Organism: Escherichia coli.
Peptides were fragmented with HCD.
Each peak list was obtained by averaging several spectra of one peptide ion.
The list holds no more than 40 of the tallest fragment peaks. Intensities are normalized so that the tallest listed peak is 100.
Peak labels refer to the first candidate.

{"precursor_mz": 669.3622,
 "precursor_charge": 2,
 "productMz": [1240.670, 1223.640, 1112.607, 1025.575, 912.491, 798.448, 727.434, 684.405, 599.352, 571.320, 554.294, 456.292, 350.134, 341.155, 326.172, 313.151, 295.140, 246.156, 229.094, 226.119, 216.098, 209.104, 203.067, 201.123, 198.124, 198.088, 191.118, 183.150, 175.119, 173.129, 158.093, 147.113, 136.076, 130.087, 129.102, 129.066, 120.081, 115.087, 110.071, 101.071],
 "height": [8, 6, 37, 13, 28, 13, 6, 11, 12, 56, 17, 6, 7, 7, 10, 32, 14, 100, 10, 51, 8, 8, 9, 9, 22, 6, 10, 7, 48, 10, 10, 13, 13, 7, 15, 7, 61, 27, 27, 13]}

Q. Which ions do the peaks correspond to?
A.
* 101.071 = immonium Q
* 158.093 = y1-NH3
* 173.129 = internal SI-CO
* 175.119 = y1
* 198.088 = internal QS-H2O
* 198.124 = a2
* 201.123 = internal SI
* 216.098 = internal QS
* 226.119 = b2
* 229.094 = internal NN
* 246.156 = y2
* 295.140 = b3-H2O
* 313.151 = b3
* 326.172 = internal PLD
* 554.294 = y5-NH3
* 571.320 = y5
* 684.405 = y6
* 798.448 = y7
* 912.491 = y8
* 1025.575 = y9
* 1112.607 = y10
* 1223.640 = y11-NH3
* 1240.670 = y11

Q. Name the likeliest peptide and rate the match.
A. PQSINNIPLDAR
Estimated confidence: 99%

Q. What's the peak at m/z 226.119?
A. The signal at m/z 226.119 corresponds to b2, namely the first 2 residues (PQ), charge 1+.

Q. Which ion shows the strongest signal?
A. m/z 246.156, ion y2, the last 2 residues (AR), charge 1+.

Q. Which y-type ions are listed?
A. y1, y2, y5, y6, y7, y8, y9, y10 and y11.